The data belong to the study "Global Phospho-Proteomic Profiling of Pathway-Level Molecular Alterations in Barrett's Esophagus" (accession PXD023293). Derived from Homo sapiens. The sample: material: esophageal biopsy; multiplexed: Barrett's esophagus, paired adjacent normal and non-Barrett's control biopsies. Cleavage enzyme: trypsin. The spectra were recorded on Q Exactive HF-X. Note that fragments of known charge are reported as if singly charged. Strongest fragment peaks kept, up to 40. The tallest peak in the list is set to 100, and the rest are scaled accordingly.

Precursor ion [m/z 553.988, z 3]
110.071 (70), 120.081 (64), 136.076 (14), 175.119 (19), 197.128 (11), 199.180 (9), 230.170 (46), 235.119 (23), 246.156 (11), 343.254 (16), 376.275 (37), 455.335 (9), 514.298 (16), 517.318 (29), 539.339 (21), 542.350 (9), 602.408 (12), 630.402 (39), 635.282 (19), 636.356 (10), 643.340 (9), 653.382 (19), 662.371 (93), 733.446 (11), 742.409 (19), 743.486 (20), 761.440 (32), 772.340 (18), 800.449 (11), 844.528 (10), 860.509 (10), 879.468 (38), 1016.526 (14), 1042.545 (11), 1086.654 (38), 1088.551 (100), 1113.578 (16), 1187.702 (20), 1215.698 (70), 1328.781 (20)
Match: (tmt)-LGFDVVFNYK(tmt), probability 0.99
Formula: C75[13C]8H124N14[15N]2O19; Intensity explained: 36%; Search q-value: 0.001; From protein: Prostaglandin reductase 1 (PTGR1, Q14914); Organism: Homo sapiens; Measured neutral mass: 1658.942 Da; Stretches of unproven order: G2-D4
Ions assigned: {"y1": 376.275, "y2": 539.339, "y3": 653.382, "y4": 800.449, "b1": 343.254, "b4": 662.371, "b5": 761.440, "b6": 860.509, "y3-NH3": 636.356, "a5": 733.446, "imm F": 120.081, "imm Y": 136.076, "whole tag": 230.170}